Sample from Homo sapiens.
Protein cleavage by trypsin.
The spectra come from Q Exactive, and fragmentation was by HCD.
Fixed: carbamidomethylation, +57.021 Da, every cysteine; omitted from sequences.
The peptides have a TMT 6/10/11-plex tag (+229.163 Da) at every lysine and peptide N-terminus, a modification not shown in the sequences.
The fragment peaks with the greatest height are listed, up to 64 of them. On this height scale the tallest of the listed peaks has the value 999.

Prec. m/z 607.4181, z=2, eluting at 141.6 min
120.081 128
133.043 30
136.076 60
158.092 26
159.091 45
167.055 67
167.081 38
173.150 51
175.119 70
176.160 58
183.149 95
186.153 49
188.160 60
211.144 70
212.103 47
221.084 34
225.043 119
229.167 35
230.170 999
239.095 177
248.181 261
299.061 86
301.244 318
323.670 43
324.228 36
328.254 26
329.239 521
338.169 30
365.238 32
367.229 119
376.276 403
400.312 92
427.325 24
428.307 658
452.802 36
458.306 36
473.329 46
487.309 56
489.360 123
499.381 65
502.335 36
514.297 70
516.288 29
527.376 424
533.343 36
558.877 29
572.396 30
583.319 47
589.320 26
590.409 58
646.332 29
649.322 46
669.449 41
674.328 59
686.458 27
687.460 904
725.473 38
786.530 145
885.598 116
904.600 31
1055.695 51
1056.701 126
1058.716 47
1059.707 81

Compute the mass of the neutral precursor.
1212.822 Da, which is the difference m/z − 1.00728 multiplied by 2.

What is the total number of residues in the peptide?
A total of 7 residues.

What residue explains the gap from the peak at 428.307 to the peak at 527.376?
A residue mass of 99.068, that of valine (V), matches the observed gap of 99.069.

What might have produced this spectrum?
VVVPTLK [99%]

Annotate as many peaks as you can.
cleaved tag at 230.170 | a1 at 301.244 | b1 at 329.239 | y1 at 376.276 | a2 at 400.312 | b2 at 428.307 | y2 at 489.360 | a3 at 499.381 | b3 at 527.376 | y3-H2O at 572.396 | y3 at 590.409 | y4-H2O at 669.449 | y4 at 687.460 | b5 at 725.473 | y5 at 786.530 | y6 at 885.598

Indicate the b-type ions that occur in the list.
b1, b2, b3 and b5.

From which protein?
Rho guanine nucleotide exchange factor 5 (ARHGEF5, Q12774), residues 748 to 754.

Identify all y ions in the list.
y1, y2, y3, y4, y5 and y6.